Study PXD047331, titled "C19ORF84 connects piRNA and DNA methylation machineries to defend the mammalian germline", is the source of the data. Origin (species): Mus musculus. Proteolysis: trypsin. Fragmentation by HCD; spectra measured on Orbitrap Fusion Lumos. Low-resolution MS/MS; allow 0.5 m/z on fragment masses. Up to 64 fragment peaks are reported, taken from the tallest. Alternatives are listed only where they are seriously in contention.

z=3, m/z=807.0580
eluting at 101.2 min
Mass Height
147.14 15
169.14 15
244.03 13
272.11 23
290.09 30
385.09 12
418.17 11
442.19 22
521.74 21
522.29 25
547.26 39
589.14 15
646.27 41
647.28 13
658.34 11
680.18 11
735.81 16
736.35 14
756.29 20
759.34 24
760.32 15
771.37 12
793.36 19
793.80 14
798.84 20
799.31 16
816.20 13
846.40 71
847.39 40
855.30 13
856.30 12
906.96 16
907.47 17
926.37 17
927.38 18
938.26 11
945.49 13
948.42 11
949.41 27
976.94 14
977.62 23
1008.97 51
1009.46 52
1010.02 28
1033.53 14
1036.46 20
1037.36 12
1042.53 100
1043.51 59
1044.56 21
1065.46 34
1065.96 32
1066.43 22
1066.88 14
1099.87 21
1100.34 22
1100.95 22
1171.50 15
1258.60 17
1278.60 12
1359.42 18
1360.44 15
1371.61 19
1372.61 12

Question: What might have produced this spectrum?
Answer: {"EC(+57.02)LGM(+15.99)NLDGNKEPVSLVESGVR": "firm"}

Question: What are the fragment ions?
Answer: 272.11 b2-18 | 290.09 b2 | 385.09 b3-18 | 418.17 y4 | 442.19 b4-18 | 521.74 y10^2+ | 547.26 y5 | 589.14 b5-18 | 646.27 y6 | 647.28 y6 iso1 | 735.81 y14^2+ | 759.34 y7 | 760.32 y7 iso1 | 793.36 y15^2+ | 816.20 b7-18 | 846.40 y8 | 847.39 y8 iso1 | 907.47 y17^2+ | 945.49 y9 | 949.41 b8 | 1009.46 y19^2+ | 1042.53 y10 | 1043.51 y10 iso1 | 1065.46 y20^2+ | 1171.50 y11

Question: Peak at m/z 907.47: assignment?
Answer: m/z 907.47 is labelled y17^2+, which refers to the last 17 residues (NLDGNKEPVSLVESGVR), charge 2+.

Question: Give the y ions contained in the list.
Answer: y4, y5, y6, y7, y8, y9, y10, y11, y14, y15, y17, y19 and y20.

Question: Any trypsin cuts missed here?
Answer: The enzyme failed to cut after K11, giving a count of 1.